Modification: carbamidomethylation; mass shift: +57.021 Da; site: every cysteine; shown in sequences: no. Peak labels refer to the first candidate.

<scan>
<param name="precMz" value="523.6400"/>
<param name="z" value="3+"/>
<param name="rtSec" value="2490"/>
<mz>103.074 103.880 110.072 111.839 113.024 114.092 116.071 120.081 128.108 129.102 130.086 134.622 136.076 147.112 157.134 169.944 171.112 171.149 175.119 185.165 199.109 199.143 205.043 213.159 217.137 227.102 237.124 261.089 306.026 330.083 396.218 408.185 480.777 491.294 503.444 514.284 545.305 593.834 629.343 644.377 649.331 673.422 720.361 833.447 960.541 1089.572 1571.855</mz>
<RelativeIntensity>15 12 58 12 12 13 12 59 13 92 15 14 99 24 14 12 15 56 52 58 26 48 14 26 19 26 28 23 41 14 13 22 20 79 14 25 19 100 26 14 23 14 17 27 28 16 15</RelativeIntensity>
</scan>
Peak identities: {"y1 +R": 175.119, "y6": 673.422, "y9 +TGE": 960.541, "y9²⁺": 480.777, "y10 +E": 1089.572, "y10²⁺": 545.305, "y11²⁺ +P": 593.834, "y12²⁺ +A": 629.343, "b2 +VV": 199.143, "a2": 171.149}
Proposed peptides:
1. VVLAPETGELKSVAR - confident, 99%
Chemical formula: C69H121N19O22 | Calculated mass: 1567.8934 Da | Precursor error: +3.1 ppm | Share of listed intensity explained: 27% | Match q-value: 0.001 | From protein: Sterol 26-hydroxylase, mitochondrial (CYP27A1, Q02318) | Order not shown by the fragments: T7-E9, L10-A14

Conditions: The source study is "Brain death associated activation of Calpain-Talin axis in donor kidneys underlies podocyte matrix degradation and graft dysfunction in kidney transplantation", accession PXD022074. The sample is from Homo sapiens. Sample details: run type: fraction series; material: kidney cortex biopsy, pooled; fraction: gel slice 13. Digestion enzyme: trypsin. These spectra were measured on Q Exactive HF.